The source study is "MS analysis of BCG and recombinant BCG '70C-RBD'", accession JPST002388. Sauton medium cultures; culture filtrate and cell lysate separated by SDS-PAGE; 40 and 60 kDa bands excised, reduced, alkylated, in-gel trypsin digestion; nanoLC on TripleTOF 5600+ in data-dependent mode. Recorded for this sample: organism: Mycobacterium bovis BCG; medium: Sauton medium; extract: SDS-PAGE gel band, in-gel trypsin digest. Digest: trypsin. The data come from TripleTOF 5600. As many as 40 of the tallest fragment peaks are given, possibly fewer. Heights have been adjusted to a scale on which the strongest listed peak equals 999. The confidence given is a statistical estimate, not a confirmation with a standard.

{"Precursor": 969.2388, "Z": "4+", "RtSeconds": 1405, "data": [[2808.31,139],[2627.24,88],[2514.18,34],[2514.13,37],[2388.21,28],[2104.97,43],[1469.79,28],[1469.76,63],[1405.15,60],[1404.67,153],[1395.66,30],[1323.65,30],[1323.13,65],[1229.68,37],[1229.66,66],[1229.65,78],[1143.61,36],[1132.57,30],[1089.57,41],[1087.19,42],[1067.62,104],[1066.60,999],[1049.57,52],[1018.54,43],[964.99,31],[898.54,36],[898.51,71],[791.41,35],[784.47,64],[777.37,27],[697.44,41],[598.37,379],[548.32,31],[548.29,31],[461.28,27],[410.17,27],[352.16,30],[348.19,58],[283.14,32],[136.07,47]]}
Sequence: AIYLSGWQVAGDANLSGHTYPDQSLYPANSVPQVVR (highly likely)
Molecular formula: C174H261N47O54; Mass error: +3.6 ppm; Share of listed intensity explained: 78%; Cleavages seen: 13 of 35; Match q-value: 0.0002; Neutral mass: 3872.926 Da; Residues whose order the peaks leave open: A1-Y3, G6-W7, Q8-V9, G11-Y20, P21-L25, P27-A28, P32-R36
Peak assignments:
136.07: imm. Y
283.14: int(PAN)
348.19: b3
461.28: b4
548.32: b5
598.37: y5
697.44: y6
784.47: y7
791.41: b7
898.51: y8
964.99: precursor-NH3++++
1018.54: b9
1049.57: y10-NH3
1066.60: y10
1089.57: b10
1229.66: y11
1323.13: b25++
1395.66: b26-H2O++
1404.67: b26++
2104.97: b20
2514.18: b24-H2O
2627.24: b25-H2O
2808.31: b26